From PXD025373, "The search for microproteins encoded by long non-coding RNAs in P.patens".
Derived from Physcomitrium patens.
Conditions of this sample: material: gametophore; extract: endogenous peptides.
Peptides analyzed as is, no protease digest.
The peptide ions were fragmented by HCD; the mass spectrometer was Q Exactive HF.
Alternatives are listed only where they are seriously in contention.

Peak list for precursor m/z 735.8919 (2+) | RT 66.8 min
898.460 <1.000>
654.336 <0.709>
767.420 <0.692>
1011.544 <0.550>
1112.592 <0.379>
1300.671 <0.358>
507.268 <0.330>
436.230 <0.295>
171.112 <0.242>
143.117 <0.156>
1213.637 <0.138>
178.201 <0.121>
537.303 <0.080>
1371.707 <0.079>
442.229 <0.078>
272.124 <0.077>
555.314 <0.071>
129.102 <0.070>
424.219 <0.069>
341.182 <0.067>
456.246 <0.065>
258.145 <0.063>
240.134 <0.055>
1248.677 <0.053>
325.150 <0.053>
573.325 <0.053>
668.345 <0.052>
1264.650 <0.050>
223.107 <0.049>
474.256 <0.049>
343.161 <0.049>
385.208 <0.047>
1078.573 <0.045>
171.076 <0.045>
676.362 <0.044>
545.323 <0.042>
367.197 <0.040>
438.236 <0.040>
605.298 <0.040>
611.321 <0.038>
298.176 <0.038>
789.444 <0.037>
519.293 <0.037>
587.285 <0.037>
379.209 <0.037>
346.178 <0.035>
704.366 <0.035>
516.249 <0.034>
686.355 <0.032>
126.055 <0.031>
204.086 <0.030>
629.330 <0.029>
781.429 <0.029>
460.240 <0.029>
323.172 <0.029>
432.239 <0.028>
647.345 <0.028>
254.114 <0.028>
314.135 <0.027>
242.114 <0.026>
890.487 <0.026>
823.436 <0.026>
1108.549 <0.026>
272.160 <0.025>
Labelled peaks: 143.117 (a2) | 171.112 (b2) | 223.107 (y2) | 240.134 (b3-H2O) | 258.145 (b3) | 341.182 (b4-H2O) | 346.178 (internal-TLM) | 379.209 (y3) | 432.239 (internal-FAGR) | 436.230 (y4) | 442.229 (b5-H2O) | 460.240 (b5) | 507.268 (y5) | 555.314 (b6-H2O) | 573.325 (b6) | 654.336 (y6) | 686.355 (y13++) | 704.366 (b7) | 767.420 (y7) | 898.460 (y8) | 1011.544 (y9) | 1112.592 (y10) | 1213.637 (y11) | 1248.677 (b12) | 1300.671 (y12) | 1371.707 (y13)
Best match: VASTTLMLFAGRFG
Confidence: 99%
Chemical formula: C67H107N17O18S; Calculated monoisotopic mass: 1469.7701 Da; Intensity explained: 77%; Bonds covered: 12 of 13; Observed mass: 1469.769 Da